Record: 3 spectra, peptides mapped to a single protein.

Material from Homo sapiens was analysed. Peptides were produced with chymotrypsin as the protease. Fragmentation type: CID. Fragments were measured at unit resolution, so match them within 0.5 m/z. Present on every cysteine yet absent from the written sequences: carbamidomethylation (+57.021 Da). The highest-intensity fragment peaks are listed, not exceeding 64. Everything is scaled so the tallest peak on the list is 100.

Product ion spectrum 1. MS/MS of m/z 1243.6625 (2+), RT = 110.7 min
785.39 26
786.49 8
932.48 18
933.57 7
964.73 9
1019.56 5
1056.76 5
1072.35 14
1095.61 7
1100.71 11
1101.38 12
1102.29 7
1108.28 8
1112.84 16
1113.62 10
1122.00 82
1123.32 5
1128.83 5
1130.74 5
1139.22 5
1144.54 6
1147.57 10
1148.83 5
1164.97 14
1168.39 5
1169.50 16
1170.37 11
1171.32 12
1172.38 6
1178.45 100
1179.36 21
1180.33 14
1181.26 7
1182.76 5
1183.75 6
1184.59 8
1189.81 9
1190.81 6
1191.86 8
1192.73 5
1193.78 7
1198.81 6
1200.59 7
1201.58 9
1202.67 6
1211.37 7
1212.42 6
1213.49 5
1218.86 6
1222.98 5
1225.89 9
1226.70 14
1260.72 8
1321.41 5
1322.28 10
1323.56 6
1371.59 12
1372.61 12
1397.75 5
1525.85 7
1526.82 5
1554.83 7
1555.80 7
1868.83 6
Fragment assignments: 1226.70 y11, 1554.83 y14 +SQI, 932.48 b8, 1019.56 b9 +S, 1147.57 b10 +Q, 1260.72 b11 +I, 1397.75 b12 +H, 1525.85 b13 +Q, 964.73 b17(2+), 1122.00 b20(2+) +TNV, 1178.45 b21(2+) +I, 1072.35 b19(2+) or y10-NH3, 933.57 b8+i, 1526.82 b13+i, 1555.80 y14+i
Call: KVLYDAEISQIHQSVTDTNVIL
Confidence: 0.99

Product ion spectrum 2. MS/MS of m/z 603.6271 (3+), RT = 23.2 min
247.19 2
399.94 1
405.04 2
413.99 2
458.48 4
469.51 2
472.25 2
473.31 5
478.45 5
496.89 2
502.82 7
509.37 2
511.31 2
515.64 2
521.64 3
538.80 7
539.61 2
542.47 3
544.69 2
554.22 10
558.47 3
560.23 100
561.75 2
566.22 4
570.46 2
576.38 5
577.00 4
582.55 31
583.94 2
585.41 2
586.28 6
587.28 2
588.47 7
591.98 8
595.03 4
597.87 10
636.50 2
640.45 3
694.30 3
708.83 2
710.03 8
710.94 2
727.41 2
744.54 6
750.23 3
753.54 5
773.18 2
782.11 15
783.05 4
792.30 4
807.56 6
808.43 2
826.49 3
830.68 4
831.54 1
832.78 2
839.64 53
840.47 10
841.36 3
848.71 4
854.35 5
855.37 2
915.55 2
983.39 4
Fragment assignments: 694.30 y6, 854.35 y7 +C, 983.39 y8 +E, 585.41 y10(2+) +GE, 640.45 b5, 826.49 b7 +GE, 413.99 b7(2+), 478.45 b8(2+) +E, 558.47 b9(2+) +C, 636.50 b10(2+) +R, 710.03 b11(2+) +M[+15.9949], 753.54 b12(2+) +S, 782.11 b13(2+) +G, 839.64 b14(2+) +D, 560.23 b14(3+), 597.87 prec-H2O(3+), 855.37 y7+i
Call: RKLLEGEECRM[+15.9949]SGDL
Confidence: 0.99

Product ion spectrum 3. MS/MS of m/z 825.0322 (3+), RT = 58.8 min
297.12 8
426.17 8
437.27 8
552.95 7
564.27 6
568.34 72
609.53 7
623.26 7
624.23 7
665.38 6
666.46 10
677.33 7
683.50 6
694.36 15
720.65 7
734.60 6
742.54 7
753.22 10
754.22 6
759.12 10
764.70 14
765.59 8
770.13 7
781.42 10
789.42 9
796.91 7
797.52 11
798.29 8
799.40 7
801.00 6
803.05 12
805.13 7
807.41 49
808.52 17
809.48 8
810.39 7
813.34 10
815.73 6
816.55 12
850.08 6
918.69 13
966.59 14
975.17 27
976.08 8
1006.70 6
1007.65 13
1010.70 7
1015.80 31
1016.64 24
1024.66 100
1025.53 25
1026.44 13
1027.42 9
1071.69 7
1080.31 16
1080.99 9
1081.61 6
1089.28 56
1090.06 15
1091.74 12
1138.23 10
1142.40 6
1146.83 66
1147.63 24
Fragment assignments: 297.12 y2 +DY, 426.17 y3 +E, 753.22 y6 +DLV, 1142.40 y9 +NM[+15.9949]Q, 552.95 b10(2+), 609.53 b11(2+) +L, 666.46 b12(2+) +N, 796.91 b14(2+) +NM[+15.9949], 918.69 b16(2+) +QD, 975.17 b17(2+) +L, 1024.66 b18(2+) +V, 1089.28 b19(2+) +E, 1146.83 b20(2+) +D, 1015.80 b18-H2O(2+), 754.22 y6+i
Call: TAERTSQNSELNNM[+15.9949]QDLVEDY
Confidence: 0.99

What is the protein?
Keratin, type II cytoskeletal 2 epidermal (KRT2, P35908).

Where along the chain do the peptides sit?
TAERTSQNSELNNMQDLVEDY (244-264), KVLYDAEISQIHQSVTDTNVIL (314-335), RKLLEGEECRMSGDL (481-495).

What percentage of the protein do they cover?
9% (58 of 639 residues).